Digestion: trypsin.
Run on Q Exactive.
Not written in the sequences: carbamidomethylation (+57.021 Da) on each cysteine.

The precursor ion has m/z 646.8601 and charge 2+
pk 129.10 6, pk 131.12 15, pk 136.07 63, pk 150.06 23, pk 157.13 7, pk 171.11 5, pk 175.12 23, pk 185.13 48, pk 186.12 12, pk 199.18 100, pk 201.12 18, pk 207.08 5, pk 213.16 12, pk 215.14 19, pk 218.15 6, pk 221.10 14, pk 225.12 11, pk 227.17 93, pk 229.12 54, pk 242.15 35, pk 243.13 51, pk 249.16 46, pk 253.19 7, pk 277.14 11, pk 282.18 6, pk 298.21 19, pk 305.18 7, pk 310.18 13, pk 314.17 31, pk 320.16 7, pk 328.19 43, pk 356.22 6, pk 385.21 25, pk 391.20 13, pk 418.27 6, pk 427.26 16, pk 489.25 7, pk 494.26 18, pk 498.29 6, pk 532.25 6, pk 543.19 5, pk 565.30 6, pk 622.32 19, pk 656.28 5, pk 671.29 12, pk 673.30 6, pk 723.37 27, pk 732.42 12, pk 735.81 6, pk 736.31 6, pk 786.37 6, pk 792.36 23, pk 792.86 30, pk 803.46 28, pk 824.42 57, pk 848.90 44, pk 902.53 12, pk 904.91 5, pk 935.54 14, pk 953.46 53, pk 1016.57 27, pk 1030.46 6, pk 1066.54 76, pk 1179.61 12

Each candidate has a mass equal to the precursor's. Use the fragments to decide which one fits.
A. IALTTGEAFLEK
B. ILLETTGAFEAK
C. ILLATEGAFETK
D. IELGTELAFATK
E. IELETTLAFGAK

ILLETTGAFEAK (B).

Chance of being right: 99%
Labelled peaks: {"199.18": "a2+", "1066.54": "y10+", "824.42": "y8+", "953.46": "y9+", "723.37": "y7+", "622.32": "y6+", "201.12": "y2-NH3+", "494.26": "y4+", "356.22": "internal LLE", "218.15": "y2+", "129.10": "y1-H2O+", "565.30": "y5+"}
Probable second peptide in the scan: YINVASQVLTGK, 2+, precursor 646.87. Ions: y3+ 305.18, b3+ 391.20, y4+ 418.27, y7+ 732.42, y8+ 803.46, y9+ 902.53, y10+ 1016.57